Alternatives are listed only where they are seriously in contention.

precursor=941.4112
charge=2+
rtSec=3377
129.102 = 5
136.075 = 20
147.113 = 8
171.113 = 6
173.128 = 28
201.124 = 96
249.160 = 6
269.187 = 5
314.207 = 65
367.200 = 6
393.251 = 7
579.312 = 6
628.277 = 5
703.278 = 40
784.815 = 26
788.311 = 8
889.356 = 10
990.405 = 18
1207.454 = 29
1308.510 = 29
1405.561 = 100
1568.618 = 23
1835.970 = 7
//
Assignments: 147.113 = y1 | 367.200 = y3 | 628.277 = y5 | 788.311 = y6 | 889.356 = y7 | 990.405 = y8 | 1207.454 = y10 | 1308.510 = y11 | 1405.561 = y12 | 703.278 = y12^2+ | 1568.618 = y13 | 784.815 = y13^2+ | 201.124 = b2 | 314.207 = b3 | 129.102 = y1-H2O | 173.128 = a2 | 136.075 = immonium Y
Leading candidate: SLIYPTGC[Carbamidomethyl]TTC[Carbamidomethyl]C[Carbamidomethyl]TGYK
Est. probability: 0.99
Chemical formula: C79H124N20O27S3 | Monoisotopic mass: 1880.8107 Da | Mass error: -1.5 ppm | Share of listed intensity explained: 93% | Cleavages seen: 11 of 15 | Observed mass: 1880.808 Da | Order not fixed by the main ion series: S1-L2, G7-C8, C12-T13, G14-Y15

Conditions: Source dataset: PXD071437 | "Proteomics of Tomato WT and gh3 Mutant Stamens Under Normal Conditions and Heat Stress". Source organism: Solanum lycopersicum. Enzymatic digestion was performed using trypsin. What were the spectra measured on? Q Exactive.